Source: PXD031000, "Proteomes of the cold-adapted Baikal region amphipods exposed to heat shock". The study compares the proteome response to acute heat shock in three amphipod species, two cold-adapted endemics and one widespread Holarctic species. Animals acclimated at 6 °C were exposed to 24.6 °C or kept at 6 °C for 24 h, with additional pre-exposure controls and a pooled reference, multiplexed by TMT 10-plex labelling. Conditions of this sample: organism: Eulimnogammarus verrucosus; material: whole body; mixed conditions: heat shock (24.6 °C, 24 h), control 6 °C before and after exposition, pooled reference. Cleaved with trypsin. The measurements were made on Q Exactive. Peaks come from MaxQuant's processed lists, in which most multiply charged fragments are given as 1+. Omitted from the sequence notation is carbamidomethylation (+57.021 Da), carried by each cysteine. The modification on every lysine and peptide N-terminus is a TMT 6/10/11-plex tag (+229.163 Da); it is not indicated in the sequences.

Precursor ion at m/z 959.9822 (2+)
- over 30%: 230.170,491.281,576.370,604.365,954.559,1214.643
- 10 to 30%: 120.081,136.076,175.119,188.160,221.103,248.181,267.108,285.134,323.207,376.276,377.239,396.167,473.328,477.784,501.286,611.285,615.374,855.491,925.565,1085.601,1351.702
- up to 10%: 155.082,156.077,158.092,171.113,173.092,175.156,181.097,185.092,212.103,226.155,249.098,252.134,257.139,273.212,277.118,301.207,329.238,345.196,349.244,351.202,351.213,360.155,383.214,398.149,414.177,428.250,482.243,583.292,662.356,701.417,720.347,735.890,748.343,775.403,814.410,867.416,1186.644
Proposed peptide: FNLPPGVMEHFETAT, confident
Modified residues: only the fixed ones
Elemental formula: C85[13C]4H132N19[15N]O25S
Monoisotopic mass: 1917.9498 Da
Share of listed intensity explained: 70%
Backbone bonds with an ion: 10 of 14
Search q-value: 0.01
Observed mass: 1917.950 Da
Interpreted peaks: b1 377.24 | b2 491.28 | b3 604.37 | b4 701.42 | b6 855.49 | b7 954.56 | b8 1085.60 | b9 1214.64 | b10 1351.70 | b12²⁺ 814.41 | y2-H2O 173.09 | a1 349.24 | a3 576.37 | a9 1186.64 | int PG 155.08 | int EH-H2O 249.10 | int PPG 252.13 | int HF-CO 257.14 | int EH 267.11 | int FE 277.12 | int HF 285.13 | int PPGV 351.20 | int VME 360.16 | int EHF-H2O 396.17 | int MEH 398.15 | int EHF 414.18 | int PPGVM 482.24 | int PPGVME 611.29 | imm(F) 120.08 | whole tag 230.17